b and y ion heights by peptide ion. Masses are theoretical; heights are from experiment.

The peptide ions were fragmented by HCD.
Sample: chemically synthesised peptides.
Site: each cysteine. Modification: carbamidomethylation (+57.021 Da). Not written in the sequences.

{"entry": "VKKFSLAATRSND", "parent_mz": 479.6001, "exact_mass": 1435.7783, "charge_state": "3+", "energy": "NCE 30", "mz": [134.045,228.171,248.088,332.156,352.229,367.675,387.747,423.266,491.221,503.334,551.840,590.366,592.269,605.315,652.378,663.306,669.362,703.450,734.343,774.487,847.427,934.459,1081.527], "intensity": [15,6,2,5,11,2,14,5,10,5,3,5,53,22,4,100,44,9,71,5,5,5,7], "label": ["y1","b2","y2","y6²⁺","b6²⁺","y7²⁺","b7²⁺","b8²⁺","y4","b4","b10²⁺","b5","y5","y11²⁺","b12²⁺","y6","y12²⁺","b6","y7","b7","y8","y9","y10"]}

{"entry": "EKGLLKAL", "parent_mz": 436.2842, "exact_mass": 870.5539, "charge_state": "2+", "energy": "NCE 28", "mz": [132.102,203.139,258.145,315.166,331.234,370.737,371.763,428.250,444.318,541.334,557.402,614.424,669.429,740.466], "intensity": [53,52,6,5,48,19,31,7,30,13,8,100,17,22], "label": ["y1","y2","b2","b3","y3","b7²⁺","y7²⁺","b4","y4","b5","y5","y6","b6","b7"]}

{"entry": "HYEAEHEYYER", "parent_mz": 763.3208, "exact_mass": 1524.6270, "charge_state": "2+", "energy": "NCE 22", "mz": [175.119,301.130,430.172,467.225,501.209,613.260,694.791,759.331,767.311,896.390,1025.432,1096.469,1225.512,1351.523,1388.575], "intensity": [18,100,21,8,11,12,88,11,12,47,11,41,93,13,29], "label": ["y1","b2","b3","y3","b4","y9²⁺","y10²⁺","y5","b6","y6","y7","y8","y9","b10","y10"]}

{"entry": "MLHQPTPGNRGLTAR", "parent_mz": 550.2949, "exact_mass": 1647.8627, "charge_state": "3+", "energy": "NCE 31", "mz": [175.119,245.132,382.191,471.267,510.249,517.309,521.791,570.318,634.347,702.876,759.418], "intensity": [4,1,17,4,7,2,2,100,30,15,2], "label": ["y1","b2","b3","y9²⁺","b4","y5","y10²⁺","y11²⁺","y12²⁺","y13²⁺","y14²⁺"]}

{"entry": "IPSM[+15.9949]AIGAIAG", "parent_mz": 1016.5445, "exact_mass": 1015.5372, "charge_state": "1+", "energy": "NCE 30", "mz": [211.144,298.176,445.212,501.303,516.249,629.333,686.354,757.391,870.475,903.460,941.512], "intensity": [8,4,18,4,100,36,15,62,23,4,5], "label": ["b2","b3","b4","y6","b5","b6","b7","b8","b9","y10","b10"]}